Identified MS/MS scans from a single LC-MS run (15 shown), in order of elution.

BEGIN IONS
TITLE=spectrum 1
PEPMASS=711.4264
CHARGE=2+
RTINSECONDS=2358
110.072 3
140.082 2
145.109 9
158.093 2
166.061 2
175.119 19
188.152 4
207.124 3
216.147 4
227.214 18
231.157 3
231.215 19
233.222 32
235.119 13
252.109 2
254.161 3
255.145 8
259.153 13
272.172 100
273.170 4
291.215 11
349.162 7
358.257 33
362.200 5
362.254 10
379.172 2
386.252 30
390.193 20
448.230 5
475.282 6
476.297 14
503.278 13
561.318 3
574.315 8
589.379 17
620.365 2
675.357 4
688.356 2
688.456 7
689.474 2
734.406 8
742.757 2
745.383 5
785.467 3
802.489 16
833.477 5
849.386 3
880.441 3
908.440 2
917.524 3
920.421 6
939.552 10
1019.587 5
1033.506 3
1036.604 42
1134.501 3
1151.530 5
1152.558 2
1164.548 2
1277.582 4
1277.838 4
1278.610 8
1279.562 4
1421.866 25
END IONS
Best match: (itraq4)-AGLPHNVLNAK(itraq4), probability 99%
Chemical formula: C58[13C]6H108N18[15N]2O16
Precursor error: -0.8 ppm
Peak assignments:
* 1036.604 = y8
* 358.257 = a3
* 386.252 = b3
* 589.379 = y4
* 802.489 = y6
* 476.297 = y3
* 291.215 = y1
* 362.254 = y2
* 939.552 = y7
* 145.109 = whole tag
* 734.406 = b6
* 688.456 = y5
* 349.162 = PHN internal
* 448.230 = PHNV internal
* 1019.587 = y8-NH3
* 833.477 = b7
* 273.170 = b2
* 216.147 = b1
* 675.357 = PHNVLN internal
* 188.152 = a1
* 561.318 = PHNVL internal
* 110.072 = Imm-H
* 785.467 = y6-NH3
* 620.365 = b5

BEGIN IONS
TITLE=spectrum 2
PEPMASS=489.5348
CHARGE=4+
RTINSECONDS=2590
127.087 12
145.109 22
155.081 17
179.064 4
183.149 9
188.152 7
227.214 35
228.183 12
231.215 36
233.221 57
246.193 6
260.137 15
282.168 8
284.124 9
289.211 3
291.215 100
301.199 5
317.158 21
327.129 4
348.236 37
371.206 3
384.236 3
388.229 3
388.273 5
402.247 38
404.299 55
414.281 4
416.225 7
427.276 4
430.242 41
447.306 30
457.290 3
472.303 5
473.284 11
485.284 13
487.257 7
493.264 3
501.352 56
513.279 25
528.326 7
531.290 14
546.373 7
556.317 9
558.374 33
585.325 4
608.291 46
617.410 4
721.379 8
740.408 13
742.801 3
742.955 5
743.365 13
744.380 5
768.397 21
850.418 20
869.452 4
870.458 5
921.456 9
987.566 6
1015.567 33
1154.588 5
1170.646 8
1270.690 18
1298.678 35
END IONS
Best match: (itraq4)-DGITPDK(itraq4)PGEVGPIK(itraq4), probability 99%
Chemical formula: C79[13C]9H147N20[15N]3O26
Precursor error: +0.0 ppm
Peak assignments:
* 291.215 = y1
* 501.352 = y3
* 404.299 = y2
* 430.242 = b3
* 402.247 = a3
* 1298.678 = b10
* 1015.567 = b7
* 558.374 = y4
* 513.279 = b4-H2O
* 145.109 = whole tag
* 768.397 = PDK(itraq4)PGE internal
* 317.158 = b2
* 1270.690 = a10
* 155.081 = PG internal
* 260.137 = b1
* 531.290 = b4
* 485.284 = PDK(itraq4) internal
* 743.365 = b6
* 127.087 = PG-CO internal
* 284.124 = PGE internal
* 987.566 = a7
* 585.325 = b9 2+
* 427.276 = K(itraq4)PG internal
* 388.229 = DK(itraq4) internal

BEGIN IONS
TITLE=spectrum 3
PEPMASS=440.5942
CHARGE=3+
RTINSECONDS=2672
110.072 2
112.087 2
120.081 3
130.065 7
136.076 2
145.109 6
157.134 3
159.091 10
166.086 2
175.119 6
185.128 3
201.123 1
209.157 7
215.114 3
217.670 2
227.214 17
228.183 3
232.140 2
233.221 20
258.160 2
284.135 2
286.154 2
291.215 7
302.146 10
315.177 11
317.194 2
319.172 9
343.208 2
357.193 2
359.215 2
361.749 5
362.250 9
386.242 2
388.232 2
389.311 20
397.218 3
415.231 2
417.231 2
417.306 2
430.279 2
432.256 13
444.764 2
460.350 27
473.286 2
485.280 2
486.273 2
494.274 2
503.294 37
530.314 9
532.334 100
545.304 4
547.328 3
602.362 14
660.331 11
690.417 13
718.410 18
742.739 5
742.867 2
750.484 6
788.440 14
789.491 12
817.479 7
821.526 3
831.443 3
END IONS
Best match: (itraq4)-K(itraq4)DWVALSGR, probability 99%
Chemical formula: C54[13C]6H98N16[15N]2O15
Precursor error: +0.5 ppm
Peak assignments:
* 532.334 = b2
* 503.294 = y5
* 389.311 = a1
* 718.410 = b3
* 602.362 = y6
* 788.440 = y7
* 690.417 = a3
* 432.256 = y4
* 789.491 = a4
* 159.091 = Imm-W
* 302.146 = y3-NH3
* 319.172 = y3
* 817.479 = b4
* 209.157 = b1 2+
* 175.119 = y1
* 145.109 = whole tag
* 215.114 = y2-NH3
* 157.134 = AL-CO internal
* 185.128 = AL internal
* 415.231 = y4-NH3
* 444.764 = b5 2+
* 232.140 = y2
* 357.193 = WVA internal
* 258.160 = b2-NH3 2+
* 112.087 = Imm-R-NH3
* 417.306 = b1
* 485.280 = y5-H2O
* 286.154 = WV internal
* 201.123 = LS internal

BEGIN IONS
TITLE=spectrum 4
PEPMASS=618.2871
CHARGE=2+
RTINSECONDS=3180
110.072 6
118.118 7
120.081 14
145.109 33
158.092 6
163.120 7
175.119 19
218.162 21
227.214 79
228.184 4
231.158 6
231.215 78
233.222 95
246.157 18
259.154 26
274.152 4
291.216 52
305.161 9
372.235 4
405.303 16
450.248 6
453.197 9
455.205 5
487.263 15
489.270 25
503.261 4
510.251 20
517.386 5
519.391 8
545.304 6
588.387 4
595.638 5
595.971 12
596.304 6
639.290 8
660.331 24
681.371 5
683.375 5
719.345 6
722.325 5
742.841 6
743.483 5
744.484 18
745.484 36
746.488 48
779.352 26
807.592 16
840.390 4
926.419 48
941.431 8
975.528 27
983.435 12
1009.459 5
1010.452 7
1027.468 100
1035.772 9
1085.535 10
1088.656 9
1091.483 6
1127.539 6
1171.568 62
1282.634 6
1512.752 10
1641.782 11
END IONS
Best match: (itraq4)-TFGM(ox)EGMFR, probability 90%
Chemical formula: C51[13C]3H82N13[15N]O15S2
Precursor error: -0.0 ppm
Peak assignments:
* 926.419 = y8-CH4SO
* 145.109 = whole tag
* 779.352 = y7-CH4SO
* 218.162 = a1
* 510.251 = y4
* 175.119 = y1
* 246.157 = b1
* 120.081 = Imm-F
* 305.161 = y2-NH3
* 639.290 = y5
* 719.345 = b6-CH4SO
* 158.092 = y1-NH3
* 450.248 = b3
* 722.325 = y6-CH4SO

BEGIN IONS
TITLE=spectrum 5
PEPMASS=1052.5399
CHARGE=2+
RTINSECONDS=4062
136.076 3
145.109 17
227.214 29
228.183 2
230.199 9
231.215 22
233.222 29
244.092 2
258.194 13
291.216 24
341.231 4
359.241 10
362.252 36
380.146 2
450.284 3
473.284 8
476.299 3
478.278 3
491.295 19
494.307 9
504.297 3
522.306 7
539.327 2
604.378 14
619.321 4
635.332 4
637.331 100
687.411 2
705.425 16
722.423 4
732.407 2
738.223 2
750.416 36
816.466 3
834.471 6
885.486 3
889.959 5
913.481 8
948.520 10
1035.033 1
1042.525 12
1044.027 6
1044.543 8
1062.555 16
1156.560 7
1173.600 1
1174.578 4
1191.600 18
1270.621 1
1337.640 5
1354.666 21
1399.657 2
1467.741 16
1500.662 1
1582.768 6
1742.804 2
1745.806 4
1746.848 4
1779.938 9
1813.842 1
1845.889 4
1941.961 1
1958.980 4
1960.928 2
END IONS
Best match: (itraq4)-LTYDLYENNETLEAK(itraq4), probability 99%
Chemical formula: C88[13C]6H146N20[15N]2O32
Precursor error: +1.8 ppm
Peak assignments:
* 637.331 = b4
* 362.252 = y2
* 750.416 = b5
* 291.216 = y1
* 1354.666 = y10
* 491.295 = y3
* 1191.600 = y9
* 145.109 = whole tag
* 1467.741 = y11
* 1062.555 = y8
* 705.425 = y5
* 604.378 = y4
* 258.194 = b1
* 1042.525 = b7
* 359.241 = b2
* 948.520 = y7
* 230.199 = a1
* 494.307 = a3
* 473.284 = y3-H2O
* 913.481 = b6
* 1044.543 = y8-H2O
* 522.306 = b3
* 1156.560 = b8
* 1044.027 = prec-NH3 2+
* 834.471 = y6
* 1582.768 = y12
* 1337.640 = y10-NH3
* 619.321 = b4-H2O
* 341.231 = b2-H2O
* 722.423 = a5
* 1174.578 = y9-NH3
* 504.297 = b3-H2O
* 136.076 = Imm-Y
* 816.466 = y6-H2O
* 885.486 = a6
* 380.146 = TYD internal
* 732.407 = b5-H2O
* 244.092 = EN internal
* 1399.657 = b10
* 687.411 = y5-H2O
* 1742.804 = b13
* 1813.842 = b14
* 1173.600 = y9-H2O
* 1270.621 = b9

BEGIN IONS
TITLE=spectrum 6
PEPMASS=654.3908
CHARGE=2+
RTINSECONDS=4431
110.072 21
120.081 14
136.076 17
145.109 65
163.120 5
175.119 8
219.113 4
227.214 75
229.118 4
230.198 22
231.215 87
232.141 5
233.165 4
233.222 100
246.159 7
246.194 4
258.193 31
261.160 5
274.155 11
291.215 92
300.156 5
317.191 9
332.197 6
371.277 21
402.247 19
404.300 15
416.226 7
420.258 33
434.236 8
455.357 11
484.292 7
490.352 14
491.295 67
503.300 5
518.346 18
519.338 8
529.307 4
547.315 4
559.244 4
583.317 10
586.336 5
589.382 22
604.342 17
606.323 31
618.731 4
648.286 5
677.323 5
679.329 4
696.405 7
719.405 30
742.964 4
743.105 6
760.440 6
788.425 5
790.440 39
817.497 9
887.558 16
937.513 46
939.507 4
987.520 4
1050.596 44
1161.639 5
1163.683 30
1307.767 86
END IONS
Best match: (itraq4)-ILFALDAEK(itraq4), probability 90%
Chemical formula: C56[13C]6H102N12[15N]2O16
Precursor error: -5.3 ppm
Peak assignments:
* 291.215 = y1
* 491.295 = y3
* 145.109 = whole tag
* 937.513 = y7
* 1050.596 = y8
* 790.440 = y6
* 420.258 = y2
* 258.193 = b1
* 606.323 = y4
* 719.405 = y5
* 230.198 = a1
* 589.382 = b4
* 371.277 = b2
* 402.247 = y2-H2O
* 518.346 = b3
* 120.081 = Imm-F
* 490.352 = a3
* 817.497 = b6
* 332.197 = LFA internal
* 261.160 = LF internal
* 300.156 = ALD internal
* 233.165 = LF-CO internal
* 219.113 = FA internal
* 229.118 = LD internal

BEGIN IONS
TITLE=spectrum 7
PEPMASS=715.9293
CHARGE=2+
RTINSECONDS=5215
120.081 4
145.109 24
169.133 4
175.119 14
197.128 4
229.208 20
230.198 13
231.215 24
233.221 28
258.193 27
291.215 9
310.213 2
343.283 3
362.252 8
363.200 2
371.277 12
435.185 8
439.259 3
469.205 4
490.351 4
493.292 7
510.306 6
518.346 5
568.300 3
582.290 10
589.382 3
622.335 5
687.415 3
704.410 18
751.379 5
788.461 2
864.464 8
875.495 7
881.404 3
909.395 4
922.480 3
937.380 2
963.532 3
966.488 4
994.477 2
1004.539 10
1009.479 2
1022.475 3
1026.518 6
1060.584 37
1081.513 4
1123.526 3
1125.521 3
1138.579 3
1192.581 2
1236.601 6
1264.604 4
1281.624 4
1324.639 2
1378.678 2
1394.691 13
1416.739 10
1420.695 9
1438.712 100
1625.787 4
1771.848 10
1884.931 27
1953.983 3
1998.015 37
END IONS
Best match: (itraq4)-LIPVLEEMAK(itraq4), probability 99%
Chemical formula: C60[13C]6H115N13[15N]2O17S
Precursor error: -1.2 ppm
Peak assignments:
* 1060.584 = y8
* 258.193 = b1
* 145.109 = whole tag
* 230.198 = a1
* 371.277 = b2
* 291.215 = y1
* 362.252 = y2
* 864.464 = y6
* 493.292 = y3
* 751.379 = y5
* 622.335 = y4
* 568.300 = PVLEE internal
* 963.532 = y7
* 343.283 = a2
* 439.259 = PVLE internal
* 310.213 = IPV internal

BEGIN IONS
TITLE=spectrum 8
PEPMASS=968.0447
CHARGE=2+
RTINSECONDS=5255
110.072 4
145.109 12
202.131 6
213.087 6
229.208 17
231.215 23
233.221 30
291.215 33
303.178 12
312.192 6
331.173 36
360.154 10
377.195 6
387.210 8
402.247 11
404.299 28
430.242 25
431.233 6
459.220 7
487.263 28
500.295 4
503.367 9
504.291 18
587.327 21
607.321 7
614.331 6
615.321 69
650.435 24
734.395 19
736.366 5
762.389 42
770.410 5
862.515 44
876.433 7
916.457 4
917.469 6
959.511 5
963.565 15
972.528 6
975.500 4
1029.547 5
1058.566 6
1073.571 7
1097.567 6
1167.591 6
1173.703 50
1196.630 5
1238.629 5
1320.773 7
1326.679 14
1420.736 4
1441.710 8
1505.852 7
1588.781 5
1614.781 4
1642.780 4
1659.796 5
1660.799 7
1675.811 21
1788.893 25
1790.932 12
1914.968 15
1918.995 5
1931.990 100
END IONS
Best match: (itraq4)-GEVGQFPITPDFVLK(itraq4), probability 99%
Chemical formula: C86[13C]6H143N19[15N]2O24
Precursor error: -0.4 ppm
Peak assignments:
* 615.321 = b5
* 1173.703 = y9
* 862.515 = y6
* 762.389 = b6
* 331.173 = b2
* 291.215 = y1
* 404.299 = y2
* 487.263 = b4
* 430.242 = b3
* 650.435 = y4
* 587.327 = a5
* 734.395 = a6
* 963.565 = y7
* 303.178 = a2
* 145.109 = whole tag
* 402.247 = a3
* 360.154 = PDF internal
* 503.367 = y3
* 1320.773 = y10
* 1505.852 = y12
* 1073.571 = b9
* 972.528 = b8
* 312.192 = PIT internal
* 202.131 = b1
* 213.087 = PD internal

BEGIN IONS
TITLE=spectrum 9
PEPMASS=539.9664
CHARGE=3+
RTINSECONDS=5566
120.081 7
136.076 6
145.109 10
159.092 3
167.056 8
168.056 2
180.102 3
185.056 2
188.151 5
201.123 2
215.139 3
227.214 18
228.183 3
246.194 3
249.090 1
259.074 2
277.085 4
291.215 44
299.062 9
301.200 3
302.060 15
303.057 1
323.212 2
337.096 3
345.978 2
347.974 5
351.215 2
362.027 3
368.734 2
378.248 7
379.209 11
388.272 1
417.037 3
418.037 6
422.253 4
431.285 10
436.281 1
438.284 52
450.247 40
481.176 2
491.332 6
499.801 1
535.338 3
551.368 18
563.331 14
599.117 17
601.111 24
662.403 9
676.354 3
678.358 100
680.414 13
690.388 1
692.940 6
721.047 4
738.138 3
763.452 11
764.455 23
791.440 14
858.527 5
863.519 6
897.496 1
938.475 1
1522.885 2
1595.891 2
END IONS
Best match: (itraq4)-AYALDIM(ox)ELFK(itraq4), probability 99%
Chemical formula: C70[13C]6H120N14[15N]2O20S
Precursor error: +2.9 ppm
Peak assignments:
* 678.358 = b5
* 438.284 = y2
* 291.215 = y1
* 450.247 = b3
* 551.368 = y3
* 563.331 = b4
* 791.440 = b6
* 680.414 = y4
* 379.209 = b2
* 763.452 = a6
* 145.109 = whole tag
* 662.403 = y4-H2O
* 120.081 = Imm-F
* 136.076 = Imm-Y
* 188.151 = a1
* 422.253 = a3
* 277.085 = M(ox)E internal
* 535.338 = a4
* 351.215 = a2
* 259.074 = M(ox)E-H2O internal
* 938.475 = b7
* 249.090 = M(ox)E-CO internal

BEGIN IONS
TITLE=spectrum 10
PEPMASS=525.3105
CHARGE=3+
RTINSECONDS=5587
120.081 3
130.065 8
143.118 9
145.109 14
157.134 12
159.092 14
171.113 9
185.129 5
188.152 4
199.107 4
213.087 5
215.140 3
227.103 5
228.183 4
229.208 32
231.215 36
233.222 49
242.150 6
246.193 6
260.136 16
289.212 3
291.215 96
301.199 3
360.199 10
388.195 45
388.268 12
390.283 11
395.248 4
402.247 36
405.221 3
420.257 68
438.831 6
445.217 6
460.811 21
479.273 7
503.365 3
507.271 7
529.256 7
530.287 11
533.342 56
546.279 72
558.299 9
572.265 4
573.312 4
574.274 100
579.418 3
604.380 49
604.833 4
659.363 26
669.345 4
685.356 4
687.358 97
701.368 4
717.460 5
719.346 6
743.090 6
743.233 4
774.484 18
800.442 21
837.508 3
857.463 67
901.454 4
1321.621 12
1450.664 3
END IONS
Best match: (itraq4)-DQWLLGLALEK(itraq4), probability 99%
Chemical formula: C68[13C]6H120N16[15N]2O19
Precursor error: -1.4 ppm
Peak assignments:
* 574.274 = b3
* 687.358 = b4
* 291.215 = y1
* 546.279 = a3
* 420.257 = y2
* 857.463 = b6
* 533.342 = y3
* 604.380 = y4
* 388.195 = b2
* 402.247 = y2-H2O
* 659.363 = a4
* 800.442 = b5
* 774.484 = y6
* 260.136 = b1
* 145.109 = whole tag
* 159.092 = Imm-W
* 157.134 = LA-CO internal
* 360.199 = a2
* 171.113 = LG internal
* 143.118 = LG-CO internal
* 242.150 = GLA internal
* 717.460 = y5
* 185.129 = LA internal
* 669.345 = b4-H2O

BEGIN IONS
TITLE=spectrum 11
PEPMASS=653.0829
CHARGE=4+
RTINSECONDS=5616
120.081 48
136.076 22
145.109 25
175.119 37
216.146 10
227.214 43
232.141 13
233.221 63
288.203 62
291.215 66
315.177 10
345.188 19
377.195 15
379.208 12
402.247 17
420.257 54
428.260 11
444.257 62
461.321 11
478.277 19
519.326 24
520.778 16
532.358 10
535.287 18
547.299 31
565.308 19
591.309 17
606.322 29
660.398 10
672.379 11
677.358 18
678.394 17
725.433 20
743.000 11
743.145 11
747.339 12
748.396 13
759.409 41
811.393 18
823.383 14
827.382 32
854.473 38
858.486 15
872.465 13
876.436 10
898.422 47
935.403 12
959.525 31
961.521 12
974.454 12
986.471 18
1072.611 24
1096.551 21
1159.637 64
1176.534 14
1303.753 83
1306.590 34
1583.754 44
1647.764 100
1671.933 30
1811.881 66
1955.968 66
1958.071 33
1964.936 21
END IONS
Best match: (itraq4)-AYVSLADGQELDLEAAAAAADK(itraq4)E, probability 99%
Chemical formula: C107[13C]6H181N27[15N]2O41
Precursor error: -3.3 ppm
Peak assignments:
* 420.257 = y2
* 547.299 = b4-H2O
* 606.322 = y4
* 145.109 = whole tag
* 136.076 = Imm-Y
* 478.277 = b3
* 565.308 = b4
* 677.358 = y5
* 535.287 = y3
* 678.394 = b5
* 402.247 = y2-H2O
* 748.396 = y6
* 872.465 = y8-H2O
* 379.208 = b2
* 216.146 = b1

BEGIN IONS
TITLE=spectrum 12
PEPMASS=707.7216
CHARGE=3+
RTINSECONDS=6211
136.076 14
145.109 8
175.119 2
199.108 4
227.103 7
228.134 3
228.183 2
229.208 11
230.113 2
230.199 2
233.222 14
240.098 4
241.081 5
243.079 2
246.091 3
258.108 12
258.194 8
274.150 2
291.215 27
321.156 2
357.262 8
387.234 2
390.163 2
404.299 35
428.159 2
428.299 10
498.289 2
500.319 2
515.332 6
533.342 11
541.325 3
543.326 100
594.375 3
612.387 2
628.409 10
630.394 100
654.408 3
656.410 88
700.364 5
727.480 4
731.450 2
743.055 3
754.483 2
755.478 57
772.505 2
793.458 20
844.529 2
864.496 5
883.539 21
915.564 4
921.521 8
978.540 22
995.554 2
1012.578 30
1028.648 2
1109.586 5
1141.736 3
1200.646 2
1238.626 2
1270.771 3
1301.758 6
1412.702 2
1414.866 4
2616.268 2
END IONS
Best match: (itraq4)-LVADLVQEMGGAYPELK(itraq4), probability 99%
Chemical formula: C90[13C]6H157N21[15N]2O28S
Precursor error: -0.1 ppm
Peak assignments:
* 543.326 = b4
* 630.394 = y4
* 656.410 = b5
* 755.478 = b6
* 404.299 = y2
* 1012.578 = b8
* 291.215 = y1
* 978.540 = y8
* 883.539 = b7
* 793.458 = y5
* 136.076 = Imm-Y
* 258.108 = QE internal
* 533.342 = y3
* 428.299 = b3
* 258.194 = b1
* 921.521 = y7
* 357.262 = b2
* 145.109 = whole tag
* 227.103 = PE internal
* 515.332 = y3-H2O
* 1109.586 = y9
* 864.496 = y6
* 240.098 = QE-H2O internal
* 727.480 = a6
* 199.108 = PE-CO internal
* 246.091 = MGG internal
* 228.134 = VQ internal
* 230.199 = a1
* 230.113 = QE-CO internal
* 1200.646 = b10
* 995.554 = b8-NH3
* 612.387 = y4-H2O
* 1238.626 = y10
* 390.163 = YPE internal

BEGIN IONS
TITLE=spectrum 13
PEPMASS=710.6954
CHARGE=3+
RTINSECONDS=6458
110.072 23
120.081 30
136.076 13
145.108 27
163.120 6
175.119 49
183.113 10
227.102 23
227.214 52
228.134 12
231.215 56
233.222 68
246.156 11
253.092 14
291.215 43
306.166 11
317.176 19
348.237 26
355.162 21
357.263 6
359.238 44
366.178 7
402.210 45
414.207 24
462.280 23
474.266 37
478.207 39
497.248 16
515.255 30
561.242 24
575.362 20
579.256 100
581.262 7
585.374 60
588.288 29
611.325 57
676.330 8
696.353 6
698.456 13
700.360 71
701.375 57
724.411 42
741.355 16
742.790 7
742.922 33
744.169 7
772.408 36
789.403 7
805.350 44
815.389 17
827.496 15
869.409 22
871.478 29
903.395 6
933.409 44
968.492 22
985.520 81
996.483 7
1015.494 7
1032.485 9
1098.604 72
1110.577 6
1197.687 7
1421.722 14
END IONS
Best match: (itraq4)-M(ox)ADTPEQVLNFLHDLAR, probability 99%
Chemical formula: C90[13C]3H148N25[15N]O29S
Precursor error: -2.5 ppm
Peak assignments:
* 579.256 = b4
* 985.520 = y8
* 1098.604 = y9
* 611.325 = y5
* 175.119 = y1
* 933.409 = b7
* 359.238 = y3
* 805.350 = b6
* 724.411 = y6
* 478.207 = b3
* 474.266 = y4
* 515.255 = b4-CH4SO
* 120.081 = Imm-F
* 871.478 = y7
* 145.108 = whole tag
* 561.242 = b4-H2O
* 414.207 = b3-CH4SO
* 110.072 = Imm-H
* 227.102 = PE internal
* 869.409 = b7-CH4SO
* 968.492 = y8-NH3
* 355.162 = PEQ internal
* 741.355 = b6-CH4SO
* 253.092 = HD internal
* 228.134 = QV internal
* 246.156 = y2
* 306.166 = y5 2+
* 1032.485 = b8
* 366.178 = LHD internal
Probably mixed in: (itraq4)-AADWIALEEAM(ox)ENGNILSGIINGK(itraq4), charge 4, m/z 709.12; its peaks: y1 291.215, y2 348.237, b3 402.210, y3 462.280, y4 575.362, b4 588.288, b5 701.375, b6 772.408

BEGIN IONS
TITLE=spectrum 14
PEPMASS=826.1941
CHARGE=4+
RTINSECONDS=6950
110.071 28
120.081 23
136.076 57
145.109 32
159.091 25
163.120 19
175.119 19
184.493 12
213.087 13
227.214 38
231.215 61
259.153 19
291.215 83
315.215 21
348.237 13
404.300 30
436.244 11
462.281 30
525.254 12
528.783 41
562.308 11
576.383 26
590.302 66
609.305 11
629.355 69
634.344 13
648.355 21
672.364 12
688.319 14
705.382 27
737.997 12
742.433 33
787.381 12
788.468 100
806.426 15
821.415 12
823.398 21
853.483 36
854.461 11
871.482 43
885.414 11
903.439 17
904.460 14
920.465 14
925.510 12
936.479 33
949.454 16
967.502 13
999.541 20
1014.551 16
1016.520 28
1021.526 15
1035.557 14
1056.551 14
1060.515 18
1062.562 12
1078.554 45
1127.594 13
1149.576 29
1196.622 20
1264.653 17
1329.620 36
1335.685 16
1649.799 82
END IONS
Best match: (itraq4)-NPAYPDTLYVDSLIGVHTVNTVPDATLK(itraq4), probability 90%
Chemical formula: C144[13C]6H237N35[15N]2O46
Precursor error: -0.4 ppm
Peak assignments:
* 788.468 = y6
* 291.215 = y1
* 590.302 = b4
* 136.076 = Imm-Y
* 145.109 = whole tag
* 404.300 = y2
* 110.071 = Imm-H
* 1016.520 = b8
* 576.383 = y4
* 259.153 = b1
* 903.439 = b7
* 885.414 = b7-H2O
* 562.308 = a4

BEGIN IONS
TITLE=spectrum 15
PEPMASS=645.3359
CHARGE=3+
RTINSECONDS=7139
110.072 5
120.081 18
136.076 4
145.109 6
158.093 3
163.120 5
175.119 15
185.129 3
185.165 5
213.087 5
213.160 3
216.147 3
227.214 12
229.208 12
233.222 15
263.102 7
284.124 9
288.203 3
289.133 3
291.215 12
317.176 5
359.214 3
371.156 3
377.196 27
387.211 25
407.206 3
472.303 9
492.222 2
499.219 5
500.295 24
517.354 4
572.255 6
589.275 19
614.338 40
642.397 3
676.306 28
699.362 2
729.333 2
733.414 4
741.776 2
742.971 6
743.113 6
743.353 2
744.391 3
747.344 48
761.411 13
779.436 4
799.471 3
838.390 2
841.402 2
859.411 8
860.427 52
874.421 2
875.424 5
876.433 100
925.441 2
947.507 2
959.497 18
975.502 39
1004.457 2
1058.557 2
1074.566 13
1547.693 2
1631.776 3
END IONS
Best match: (itraq4)-AGNLNFDVVIASPDAMR, probability 99%
Chemical formula: C81[13C]3H136N23[15N]O26S
Precursor error: +0.5 ppm
Peak assignments:
* 876.433 = b7
* 860.427 = y8
* 747.344 = y7
* 614.338 = b5
* 975.502 = b8
* 676.306 = y6
* 377.196 = y3
* 387.211 = b3
* 500.295 = b4
* 589.275 = y5
* 959.497 = y9
* 120.081 = Imm-F
* 175.119 = y1
* 761.411 = b6
* 1074.566 = b9
* 284.124 = PDA internal
* 472.303 = a4
* 859.411 = b7-NH3
* 263.102 = FD internal
* 145.109 = whole tag
* 572.255 = y5-NH3
* 213.087 = PD internal
* 185.165 = VI-CO internal
* 733.414 = a6
* 158.093 = y1-NH3
* 359.214 = a3
* 216.147 = b1
* 371.156 = ASPD internal
* 213.160 = VI internal
* 185.129 = IA internal
* 289.133 = y2-NH3
* 492.222 = y4
* 947.507 = a8
* 1058.557 = y10
* 729.333 = y7-H2O

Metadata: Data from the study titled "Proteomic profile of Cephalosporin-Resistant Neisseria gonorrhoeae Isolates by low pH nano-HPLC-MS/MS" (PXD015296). Biological source: Neisseria gonorrhoeae. The study compares the whole-cell proteomes of three extended-spectrum cephalosporin-resistant Neisseria gonorrhoeae clinical isolates with the susceptible reference strain ATCC 49226 to explore resistance mechanisms. All four strains were labelled with iTRAQ 4plex, mixed, and fractionated by high-pH reversed-phase chromatography before low-pH nano-LC-MS/MS. The protease here was trypsin. The mass spectrometer used for acquisition was Q Exactive.